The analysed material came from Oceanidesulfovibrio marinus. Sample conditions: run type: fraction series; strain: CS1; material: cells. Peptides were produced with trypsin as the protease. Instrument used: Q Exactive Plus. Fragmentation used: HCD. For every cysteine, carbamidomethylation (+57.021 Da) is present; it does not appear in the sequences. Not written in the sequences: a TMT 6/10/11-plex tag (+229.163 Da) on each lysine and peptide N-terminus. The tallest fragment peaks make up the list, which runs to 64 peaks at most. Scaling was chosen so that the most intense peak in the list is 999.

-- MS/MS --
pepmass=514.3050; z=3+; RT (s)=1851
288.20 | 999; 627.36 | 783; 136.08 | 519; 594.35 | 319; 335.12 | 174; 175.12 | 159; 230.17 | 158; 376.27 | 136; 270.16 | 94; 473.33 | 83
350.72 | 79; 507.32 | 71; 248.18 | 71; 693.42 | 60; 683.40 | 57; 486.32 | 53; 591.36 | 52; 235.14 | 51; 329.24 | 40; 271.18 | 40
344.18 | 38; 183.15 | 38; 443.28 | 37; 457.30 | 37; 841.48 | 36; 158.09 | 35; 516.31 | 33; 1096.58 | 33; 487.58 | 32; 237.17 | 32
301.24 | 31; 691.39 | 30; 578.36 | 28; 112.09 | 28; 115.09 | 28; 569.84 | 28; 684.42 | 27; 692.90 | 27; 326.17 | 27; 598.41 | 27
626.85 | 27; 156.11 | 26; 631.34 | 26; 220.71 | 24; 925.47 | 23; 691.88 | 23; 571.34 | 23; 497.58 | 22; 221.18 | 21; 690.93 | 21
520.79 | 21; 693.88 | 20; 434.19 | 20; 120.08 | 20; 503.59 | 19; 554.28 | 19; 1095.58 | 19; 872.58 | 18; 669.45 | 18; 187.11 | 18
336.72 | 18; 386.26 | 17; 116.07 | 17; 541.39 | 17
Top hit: VGGTRPIDLDIR (prob. 0.99)
Modified residues: only the fixed ones
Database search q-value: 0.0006
Measured neutral mass: 1539.893 Da
Residues the ladder does not order: T4-R5, P6-I7
Fragment ions: 112.09 (immonium R-NH3), 158.09 (y1-NH3), 175.12 (y1), 230.17 (cleaved tag), 271.18 (y2-NH3), 288.20 (y2), 301.24 (a1), 326.17 (internal PID), 329.24 (b1), 350.72 (b5++), 386.26 (b2), 443.28 (b3), 516.31 (y4), 554.28 (internal PIDLD), 569.84 (b9++), 627.36 (b10++), 631.34 (y5), 683.40 (b5-NH3), 841.48 (y7)